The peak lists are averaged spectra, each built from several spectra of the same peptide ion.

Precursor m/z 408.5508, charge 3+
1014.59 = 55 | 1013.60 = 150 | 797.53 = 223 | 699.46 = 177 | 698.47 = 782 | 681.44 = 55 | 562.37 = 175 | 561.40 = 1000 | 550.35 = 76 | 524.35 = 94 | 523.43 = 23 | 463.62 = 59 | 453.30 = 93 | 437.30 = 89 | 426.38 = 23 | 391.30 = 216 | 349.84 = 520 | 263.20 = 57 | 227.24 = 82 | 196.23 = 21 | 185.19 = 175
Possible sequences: {"LPSEVHAVESR": 0.99}
Modifications: none; Theoretical neutral mass: 1222.6306 Da; Matched intensity: 81%
Ions assigned: y5 (561.40); y6 (698.47); y6^2+ (349.84); y7 (797.53); y3 (391.30); y6 M+1 (699.46); y5 M+1 (562.37); y9 (1013.60); y6-NH3 (681.44); y9 M+1 (1014.59); y3^2+ (196.23)

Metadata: Species of origin: Zea mays. Fragmentation technique: HCD. MS2 resolution: low (0.5 m/z tolerance).